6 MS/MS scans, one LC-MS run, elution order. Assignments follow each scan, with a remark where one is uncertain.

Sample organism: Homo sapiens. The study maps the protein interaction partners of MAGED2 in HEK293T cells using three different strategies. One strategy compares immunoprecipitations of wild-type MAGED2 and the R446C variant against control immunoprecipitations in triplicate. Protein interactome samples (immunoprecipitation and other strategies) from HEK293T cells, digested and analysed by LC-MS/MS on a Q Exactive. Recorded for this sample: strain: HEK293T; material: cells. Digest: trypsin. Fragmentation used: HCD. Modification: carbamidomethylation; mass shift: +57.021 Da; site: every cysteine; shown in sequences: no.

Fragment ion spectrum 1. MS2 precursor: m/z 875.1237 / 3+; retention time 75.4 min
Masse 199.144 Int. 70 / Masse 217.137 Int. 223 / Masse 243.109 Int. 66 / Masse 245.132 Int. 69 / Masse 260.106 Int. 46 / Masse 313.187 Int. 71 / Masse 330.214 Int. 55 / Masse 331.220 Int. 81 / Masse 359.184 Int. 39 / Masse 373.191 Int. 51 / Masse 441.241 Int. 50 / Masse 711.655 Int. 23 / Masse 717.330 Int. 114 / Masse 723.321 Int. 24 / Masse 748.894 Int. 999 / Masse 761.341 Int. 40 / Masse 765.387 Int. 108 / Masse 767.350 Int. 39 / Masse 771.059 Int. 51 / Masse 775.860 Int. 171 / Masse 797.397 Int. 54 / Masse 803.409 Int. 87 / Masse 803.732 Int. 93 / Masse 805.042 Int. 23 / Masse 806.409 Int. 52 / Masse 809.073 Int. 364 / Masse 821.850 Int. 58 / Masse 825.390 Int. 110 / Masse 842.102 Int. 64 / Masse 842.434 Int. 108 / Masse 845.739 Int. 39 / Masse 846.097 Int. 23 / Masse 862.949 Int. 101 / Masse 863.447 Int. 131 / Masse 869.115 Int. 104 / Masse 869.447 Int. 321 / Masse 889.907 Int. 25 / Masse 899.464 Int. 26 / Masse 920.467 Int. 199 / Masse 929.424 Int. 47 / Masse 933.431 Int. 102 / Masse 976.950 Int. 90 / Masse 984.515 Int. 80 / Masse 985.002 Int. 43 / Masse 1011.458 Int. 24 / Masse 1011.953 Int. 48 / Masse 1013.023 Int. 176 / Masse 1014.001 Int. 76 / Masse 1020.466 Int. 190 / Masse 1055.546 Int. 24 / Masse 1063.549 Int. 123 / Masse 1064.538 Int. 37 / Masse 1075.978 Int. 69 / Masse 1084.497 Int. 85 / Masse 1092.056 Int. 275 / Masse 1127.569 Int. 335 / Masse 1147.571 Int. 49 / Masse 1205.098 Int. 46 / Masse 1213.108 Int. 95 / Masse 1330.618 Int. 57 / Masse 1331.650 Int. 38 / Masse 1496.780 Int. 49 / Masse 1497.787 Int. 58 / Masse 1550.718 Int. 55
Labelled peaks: {"748.894": "y12++", "809.073": "y21+++", "1127.569": "b11", "869.447": "parent-NH3+++", "1092.056": "y19++", "920.467": "y15++", "1013.023": "y17++", "863.447": "y14++ isotope", "1063.549": "y18++", "842.434": "y22+++ isotope", "869.115": "parent-H2O+++", "862.949": "y14++", "1213.108": "y21++", "331.220": "y2", "984.515": "y16++", "313.187": "b3", "199.144": "b2", "243.109": "int(NQ)", "842.102": "y22+++", "1497.787": "y12 isotope", "797.397": "y13-H2O++", "806.409": "y13++", "771.059": "y20+++", "441.241": "b4", "1496.780": "y12", "1147.571": "y20-NH3++", "359.184": "y5++", "899.464": "b9", "1055.546": "y8-NH3"}
Peptide candidates:
1. VVNQGTGKDLDPNNVIIEQEERR, 0.99
Modifications: none
Formula: C109H183N35O40
Calculated monoisotopic mass: 2622.3362 Da
Source protein: Zinc finger CCHC domain-containing protein 17 (ZCCHC17, Q9NP64)

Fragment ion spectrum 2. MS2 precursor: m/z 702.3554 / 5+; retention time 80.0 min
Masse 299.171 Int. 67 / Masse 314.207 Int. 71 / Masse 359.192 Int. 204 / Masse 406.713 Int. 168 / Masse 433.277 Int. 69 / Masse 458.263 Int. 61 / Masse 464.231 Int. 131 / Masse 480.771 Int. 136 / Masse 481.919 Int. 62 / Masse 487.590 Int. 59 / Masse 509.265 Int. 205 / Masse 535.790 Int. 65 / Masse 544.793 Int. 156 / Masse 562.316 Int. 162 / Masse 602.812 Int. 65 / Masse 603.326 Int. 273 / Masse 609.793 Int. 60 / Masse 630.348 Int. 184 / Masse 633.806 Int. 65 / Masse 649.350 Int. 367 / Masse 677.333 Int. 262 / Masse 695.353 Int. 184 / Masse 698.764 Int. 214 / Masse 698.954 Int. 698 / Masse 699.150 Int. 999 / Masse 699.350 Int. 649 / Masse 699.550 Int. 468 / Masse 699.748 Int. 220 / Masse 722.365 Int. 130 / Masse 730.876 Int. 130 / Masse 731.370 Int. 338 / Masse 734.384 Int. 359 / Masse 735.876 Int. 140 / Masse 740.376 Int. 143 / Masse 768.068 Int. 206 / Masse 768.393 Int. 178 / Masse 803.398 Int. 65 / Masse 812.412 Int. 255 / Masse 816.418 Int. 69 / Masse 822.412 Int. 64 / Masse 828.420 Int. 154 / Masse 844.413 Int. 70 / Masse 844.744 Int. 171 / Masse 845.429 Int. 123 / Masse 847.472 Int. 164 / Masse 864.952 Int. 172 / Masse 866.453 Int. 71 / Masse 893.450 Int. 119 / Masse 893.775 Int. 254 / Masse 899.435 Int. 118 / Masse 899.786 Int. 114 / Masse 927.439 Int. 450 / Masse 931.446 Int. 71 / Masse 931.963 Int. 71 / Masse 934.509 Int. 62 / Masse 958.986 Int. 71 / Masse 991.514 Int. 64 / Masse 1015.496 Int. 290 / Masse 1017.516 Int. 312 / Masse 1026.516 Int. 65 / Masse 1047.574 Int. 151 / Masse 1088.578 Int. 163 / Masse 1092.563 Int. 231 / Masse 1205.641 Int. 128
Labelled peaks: {"699.150": "parent-NH3^5 isotope", "698.954": "parent-NH3^5", "699.350": "parent-NH3^5 2nd isotope", "699.550": "parent-NH3^5 3rd isotope", "927.439": "y8", "649.350": "y6", "731.370": "b14-NH3++", "1015.496": "y17++", "677.333": "y17+++", "812.412": "y7", "698.764": "parent-H2O^5", "509.265": "b5-H2O", "844.744": "y22+++ isotope", "406.713": "y7++", "562.316": "y5", "480.771": "b9-NH3++", "464.231": "y8++", "730.876": "b14-H2O++", "899.435": "b24+++", "931.446": "y15++", "958.986": "b18-NH3++", "844.413": "y22+++", "433.277": "y4", "299.171": "b3", "1026.516": "y9"}
Peptide candidates:
1. QGLLDKHGKPTDSTPATWKQEYVDYSESAKK, 0.90
Modifications: none
Formula: C155H239N41O52
Calculated monoisotopic mass: 3506.7318 Da
Source protein: H/ACA ribonucleoprotein complex subunit DKC1 (DKC1, O60832)

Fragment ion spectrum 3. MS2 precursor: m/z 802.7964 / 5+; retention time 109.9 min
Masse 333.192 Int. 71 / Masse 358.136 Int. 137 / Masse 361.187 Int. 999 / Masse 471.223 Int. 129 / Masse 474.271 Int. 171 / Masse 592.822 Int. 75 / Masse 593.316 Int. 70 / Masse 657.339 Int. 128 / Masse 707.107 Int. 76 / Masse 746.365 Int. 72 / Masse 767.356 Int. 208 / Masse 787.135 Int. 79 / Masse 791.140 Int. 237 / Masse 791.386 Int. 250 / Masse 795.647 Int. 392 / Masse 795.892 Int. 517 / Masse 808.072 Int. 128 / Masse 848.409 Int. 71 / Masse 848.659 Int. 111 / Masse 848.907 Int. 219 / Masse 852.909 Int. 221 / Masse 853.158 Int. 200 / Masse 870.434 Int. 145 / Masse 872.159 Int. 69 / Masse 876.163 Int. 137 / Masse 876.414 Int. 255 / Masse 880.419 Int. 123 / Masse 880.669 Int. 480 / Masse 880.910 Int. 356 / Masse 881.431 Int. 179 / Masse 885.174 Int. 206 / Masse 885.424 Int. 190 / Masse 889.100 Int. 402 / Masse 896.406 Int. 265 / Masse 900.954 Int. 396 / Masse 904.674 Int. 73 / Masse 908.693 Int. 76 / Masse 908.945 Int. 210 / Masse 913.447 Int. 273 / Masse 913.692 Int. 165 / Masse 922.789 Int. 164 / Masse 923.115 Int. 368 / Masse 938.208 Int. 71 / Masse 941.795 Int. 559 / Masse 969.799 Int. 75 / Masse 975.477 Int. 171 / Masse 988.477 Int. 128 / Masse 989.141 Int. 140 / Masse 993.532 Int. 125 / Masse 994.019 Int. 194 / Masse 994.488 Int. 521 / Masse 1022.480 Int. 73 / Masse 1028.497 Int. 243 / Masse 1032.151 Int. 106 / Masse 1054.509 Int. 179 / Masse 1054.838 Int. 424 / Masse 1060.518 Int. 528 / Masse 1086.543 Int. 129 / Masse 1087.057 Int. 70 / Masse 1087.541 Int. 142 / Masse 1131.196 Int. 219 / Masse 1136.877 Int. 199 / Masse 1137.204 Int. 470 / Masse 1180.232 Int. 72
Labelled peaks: {"361.187": "b3", "941.795": "y25+++", "1060.518": "y29+++", "994.488": "y27+++", "1137.204": "y32+++ isotope", "889.100": "y23+++", "900.954": "y15++", "923.115": "y24+++ isotope", "1136.877": "y32+++", "975.477": "y26+++", "474.271": "b4", "922.789": "y24+++", "1087.541": "b11 isotope", "358.136": "int(QGGD)", "1086.543": "b11", "657.339": "y11++", "808.072": "y20+++", "993.532": "y17++", "592.822": "y10++", "333.192": "y3"}
Peptide candidates:
1. NFVIQGGDPTGTGTGGESYWGKPFKDEFRPNLSHTGR, 0.90
Modifications: none
Formula: C178H261N51O56
Calculated monoisotopic mass: 4008.9143 Da
Source protein: RING-type E3 ubiquitin-protein ligase PPIL2 (PPIL2, Q13356)

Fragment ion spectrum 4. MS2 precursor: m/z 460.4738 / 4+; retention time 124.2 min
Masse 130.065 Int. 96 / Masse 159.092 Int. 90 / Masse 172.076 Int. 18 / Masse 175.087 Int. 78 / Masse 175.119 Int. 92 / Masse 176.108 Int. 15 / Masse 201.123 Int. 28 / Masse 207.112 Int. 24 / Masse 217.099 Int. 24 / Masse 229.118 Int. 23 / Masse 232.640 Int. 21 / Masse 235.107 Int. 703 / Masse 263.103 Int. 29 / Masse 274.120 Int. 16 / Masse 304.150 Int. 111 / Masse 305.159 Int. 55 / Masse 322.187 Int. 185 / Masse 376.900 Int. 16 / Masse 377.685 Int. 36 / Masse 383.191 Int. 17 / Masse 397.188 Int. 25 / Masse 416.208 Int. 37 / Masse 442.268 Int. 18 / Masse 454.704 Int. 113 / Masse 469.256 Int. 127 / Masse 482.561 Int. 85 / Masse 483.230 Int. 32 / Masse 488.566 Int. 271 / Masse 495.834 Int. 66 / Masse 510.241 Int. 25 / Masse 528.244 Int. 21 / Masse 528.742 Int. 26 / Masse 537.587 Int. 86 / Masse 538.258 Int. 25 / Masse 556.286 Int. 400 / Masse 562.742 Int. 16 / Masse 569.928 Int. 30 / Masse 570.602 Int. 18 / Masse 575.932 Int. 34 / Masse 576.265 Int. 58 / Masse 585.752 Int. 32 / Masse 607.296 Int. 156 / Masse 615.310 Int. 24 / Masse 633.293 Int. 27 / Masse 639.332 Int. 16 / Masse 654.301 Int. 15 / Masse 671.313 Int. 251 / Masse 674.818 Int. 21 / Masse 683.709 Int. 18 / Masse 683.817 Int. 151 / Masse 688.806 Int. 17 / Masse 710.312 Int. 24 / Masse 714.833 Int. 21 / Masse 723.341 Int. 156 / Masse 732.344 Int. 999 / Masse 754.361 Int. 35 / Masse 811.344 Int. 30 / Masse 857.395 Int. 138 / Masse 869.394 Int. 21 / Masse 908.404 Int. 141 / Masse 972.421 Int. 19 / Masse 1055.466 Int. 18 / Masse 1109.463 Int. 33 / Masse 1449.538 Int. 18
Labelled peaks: {"732.344": "y11++", "235.107": "int(SF)", "556.286": "y4", "488.566": "y11+++", "671.313": "y5", "322.187": "y2", "723.341": "y11-H2O++", "607.296": "int(PTRHD)", "683.817": "y10++", "857.395": "y6", "469.256": "y3", "175.119": "y1", "159.092": "imm(W)", "537.587": "y12+++", "576.265": "b9-NH3++", "305.159": "y2-NH3", "575.932": "y13+++", "483.230": "b8-NH3++", "263.103": "int(DF)", "201.123": "a2", "633.293": "y9++", "510.241": "int(TRHD)", "217.099": "int(SF-H2O)", "207.112": "int(SF-CO)", "229.118": "b2", "674.818": "y10-H2O++", "972.421": "y7"}
Peptide candidates:
1. IDFPTRHDWDSFFR, 0.99
Modifications: none
Formula: C86H115N23O23
Calculated monoisotopic mass: 1837.8536 Da
Source protein: A-kinase anchor protein 17A (AKAP17A, Q02040)

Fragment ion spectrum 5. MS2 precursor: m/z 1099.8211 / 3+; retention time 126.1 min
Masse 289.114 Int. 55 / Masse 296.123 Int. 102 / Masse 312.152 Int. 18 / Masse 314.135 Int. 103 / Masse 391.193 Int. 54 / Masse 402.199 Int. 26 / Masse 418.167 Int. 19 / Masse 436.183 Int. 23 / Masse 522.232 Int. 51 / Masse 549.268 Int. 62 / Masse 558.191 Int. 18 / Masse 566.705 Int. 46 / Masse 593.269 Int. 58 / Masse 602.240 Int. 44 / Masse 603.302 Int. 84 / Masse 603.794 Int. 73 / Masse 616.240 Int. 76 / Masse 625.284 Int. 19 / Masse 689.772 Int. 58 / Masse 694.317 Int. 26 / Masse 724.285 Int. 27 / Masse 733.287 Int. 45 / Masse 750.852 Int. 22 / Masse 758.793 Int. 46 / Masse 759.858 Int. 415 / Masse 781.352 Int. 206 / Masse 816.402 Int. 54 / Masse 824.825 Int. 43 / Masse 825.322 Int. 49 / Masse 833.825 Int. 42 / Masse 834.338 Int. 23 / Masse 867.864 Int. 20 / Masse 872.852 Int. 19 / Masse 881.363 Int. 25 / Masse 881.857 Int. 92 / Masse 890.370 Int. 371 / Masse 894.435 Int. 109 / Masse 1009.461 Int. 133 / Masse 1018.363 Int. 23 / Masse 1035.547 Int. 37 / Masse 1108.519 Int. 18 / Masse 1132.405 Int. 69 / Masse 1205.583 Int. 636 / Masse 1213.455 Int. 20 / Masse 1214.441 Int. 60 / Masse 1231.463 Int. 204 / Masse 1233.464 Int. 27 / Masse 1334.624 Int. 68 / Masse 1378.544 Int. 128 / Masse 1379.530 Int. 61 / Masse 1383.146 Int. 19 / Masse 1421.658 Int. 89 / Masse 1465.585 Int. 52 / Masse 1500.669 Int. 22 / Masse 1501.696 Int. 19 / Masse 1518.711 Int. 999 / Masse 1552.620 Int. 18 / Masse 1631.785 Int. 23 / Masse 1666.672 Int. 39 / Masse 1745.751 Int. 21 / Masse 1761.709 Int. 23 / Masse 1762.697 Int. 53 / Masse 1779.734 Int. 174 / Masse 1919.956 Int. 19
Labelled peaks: {"1518.711": "y14", "1205.583": "y11", "759.858": "y14++", "890.370": "b16++", "781.352": "y7", "1231.463": "b11", "1779.734": "b16", "1009.461": "y9", "1378.544": "b12", "894.435": "y8", "314.135": "int(PSE)", "296.123": "int(PSE-H2O)", "881.857": "b16-NH3++", "1421.658": "y13", "603.302": "y11++", "616.240": "b11++", "1132.405": "b10", "1334.624": "y12", "1214.441": "b11-NH3", "593.269": "y5", "689.772": "b12++", "289.114": "int(SSN)", "391.193": "y3", "816.402": "y15++", "1762.697": "b16-NH3", "1465.585": "b13", "522.232": "y4", "825.322": "b15-NH3++", "566.705": "b10++", "733.287": "b13++", "824.825": "b15-H2O++", "833.825": "b15++", "724.285": "b13-H2O++", "402.199": "int(SSNL)", "694.317": "y6", "881.363": "b16-H2O++", "436.183": "int(FSSN)", "1018.363": "b9", "1631.785": "y15", "1761.709": "b16-H2O", "750.852": "y14-H2O++", "1213.455": "b11-H2O", "1501.696": "y14-NH3", "625.284": "int(PSEPVD)", "1108.519": "y10", "558.191": "b10-NH3++", "1552.620": "b14"}
Peptide candidates:
1. N(deam)GEENKDDDNVFSSNLPSEPVDISTAMSER, 0.70
2. NGEEN(deam)KDDDNVFSSNLPSEPVDISTAMSER, 0.30
The peaks do not settle the modification site.
Source protein: Protein SON (SON, P18583)

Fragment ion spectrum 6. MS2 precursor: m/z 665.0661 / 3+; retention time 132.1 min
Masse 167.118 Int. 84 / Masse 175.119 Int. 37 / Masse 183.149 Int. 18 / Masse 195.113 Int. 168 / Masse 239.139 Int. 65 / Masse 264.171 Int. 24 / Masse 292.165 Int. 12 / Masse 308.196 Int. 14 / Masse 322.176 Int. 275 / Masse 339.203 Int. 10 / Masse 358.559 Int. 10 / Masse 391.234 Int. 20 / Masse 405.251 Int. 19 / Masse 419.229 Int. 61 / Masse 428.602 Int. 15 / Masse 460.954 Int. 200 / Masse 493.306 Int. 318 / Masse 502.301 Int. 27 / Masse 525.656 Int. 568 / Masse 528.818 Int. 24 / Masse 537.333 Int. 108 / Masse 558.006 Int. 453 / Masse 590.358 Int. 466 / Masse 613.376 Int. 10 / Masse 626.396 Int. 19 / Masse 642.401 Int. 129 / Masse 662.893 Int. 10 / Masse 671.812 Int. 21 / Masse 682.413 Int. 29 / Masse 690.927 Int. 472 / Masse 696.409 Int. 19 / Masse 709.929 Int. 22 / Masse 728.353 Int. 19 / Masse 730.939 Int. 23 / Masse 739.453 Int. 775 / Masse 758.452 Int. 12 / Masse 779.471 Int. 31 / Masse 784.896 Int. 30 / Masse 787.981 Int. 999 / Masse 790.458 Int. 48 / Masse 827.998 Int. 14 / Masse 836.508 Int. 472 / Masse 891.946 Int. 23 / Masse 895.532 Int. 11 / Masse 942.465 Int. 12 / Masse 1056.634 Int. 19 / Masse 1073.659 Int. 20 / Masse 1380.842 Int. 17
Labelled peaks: {"787.981": "y14++", "739.453": "y13++", "690.927": "y12++", "836.508": "y15++", "590.358": "y16+++", "558.006": "y15+++", "322.176": "b3", "195.113": "int(PP)", "642.401": "y11++", "537.333": "y9++", "167.118": "int(PP-CO)", "419.229": "b4", "175.119": "y1", "779.471": "y14-NH3++", "682.413": "y12-NH3++", "502.301": "int(PPPPI)", "528.818": "y9-NH3++", "730.939": "y13-NH3++", "391.234": "a4", "1073.659": "y9", "405.251": "int(LPPP)", "1056.634": "y9-NH3", "626.396": "y5", "1380.842": "y12", "308.196": "int(LPP)", "827.998": "y15-NH3++", "292.165": "int(PPP)"}
Peptide candidates:
1. (pyro)-QLPPPPPPIPPPRPLIQR, 0.90
Modifications: cyclisation to pyroglutamate on the N-terminus
Formula: C96H153N25O21
Calculated monoisotopic mass: 1992.1673 Da
Source protein: E3 ubiquitin-protein ligase RBBP6 (RBBP6, Q7Z6E9)